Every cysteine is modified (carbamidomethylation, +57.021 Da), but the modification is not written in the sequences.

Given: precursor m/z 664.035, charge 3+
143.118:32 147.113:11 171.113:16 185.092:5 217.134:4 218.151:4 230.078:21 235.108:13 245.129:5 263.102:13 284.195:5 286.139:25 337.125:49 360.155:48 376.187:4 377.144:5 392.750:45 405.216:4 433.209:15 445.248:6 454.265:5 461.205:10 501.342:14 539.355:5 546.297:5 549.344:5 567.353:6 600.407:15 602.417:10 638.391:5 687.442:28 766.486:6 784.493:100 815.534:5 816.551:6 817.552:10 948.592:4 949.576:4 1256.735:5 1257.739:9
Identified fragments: a2 = 143.118 | y1 = 147.113 | b2 = 171.113 | internal PS = 185.092 | internal PF-CO = 217.134 | y2 = 218.151 | internal DF-CO = 235.108 | internal PF = 245.129 | internal DF = 263.102 | internal GLL = 284.195 | b3 = 286.139 | internal PFD = 360.155 | internal IDF = 376.187 | y8++ = 392.750 | a4 = 405.216 | b4 = 433.209 | internal PSVGL = 454.265 | internal TPFD = 461.205 | y5 = 501.342 | b5 = 546.297 | internal PSVGLL = 567.353 | y6 = 600.407 | y7 = 687.442 | y8-H2O = 766.486 | y8 = 784.493 | y12 = 1256.735
Peptide: GIDFLSTPFDIPSVGLLAK (confidence 0.99)
Modified residues: none
Elemental formula: C94H148N20O27
Calculated mass: 1989.0823 Da
Intensity explained: 75%
Bonds covered: 11 of 18
Protein: Putative N-acetylneuraminic acid synthetase (neuB, Q6MMF1)
Position in protein: 90-108
Species: Bdellovibrio bacteriovorus
Measured neutral mass: 1989.083 Da
Order not shown by the fragments: G1-I2, S6-T7, P8-I11, G15-L17

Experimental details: Protein digestion was performed with trypsin. Precursors were fragmented using HCD.